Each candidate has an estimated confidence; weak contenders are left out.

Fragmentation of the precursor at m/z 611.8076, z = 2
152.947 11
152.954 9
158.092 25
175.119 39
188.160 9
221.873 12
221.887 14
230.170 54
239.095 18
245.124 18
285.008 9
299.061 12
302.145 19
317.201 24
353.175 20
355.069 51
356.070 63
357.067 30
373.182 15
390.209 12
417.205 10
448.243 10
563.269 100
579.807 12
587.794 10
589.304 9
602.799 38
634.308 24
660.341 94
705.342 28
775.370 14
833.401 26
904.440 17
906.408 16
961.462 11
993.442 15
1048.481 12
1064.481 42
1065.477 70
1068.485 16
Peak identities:
mz,ion
175.119,y1 +R
390.209,y4 +AGS
589.304,y6 +AQ
660.341,y7 +A
775.370,y8 +D
906.408,y9 +M
317.201,b1 +[+229.1629]-S
448.243,b2 +M
563.269,b3 +D
634.308,b4 +A
705.342,b5 +A
833.401,b6 +Q
904.440,b7 +A
961.462,b8 +G
158.092,y1-NH3
245.124,y2-NH3
302.145,y3-NH3
373.182,y4-NH3
602.799,parent-H2O^2+
230.170,tag ion
Suggested sequence: [+229.1629]-SMDAAQAGSR
Confidence: very high, 99%
Other possibilities: none close
Mods: a TMT 6/10/11-plex tag on the N-terminus; Mass error: +2.6 ppm; Explained intensity: 57%; Bond coverage: 9 of 9; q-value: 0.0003; Residues the ladder does not order: none

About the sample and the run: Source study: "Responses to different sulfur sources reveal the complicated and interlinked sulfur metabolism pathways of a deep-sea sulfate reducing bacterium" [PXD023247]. In terms of species, the sample is from Oceanidesulfovibrio marinus. Sample conditions: run type: fraction series; strain: CS1; material: cells. The peptides result from digestion with trypsin. Instrument: Q Exactive Plus (fragmentation by HCD).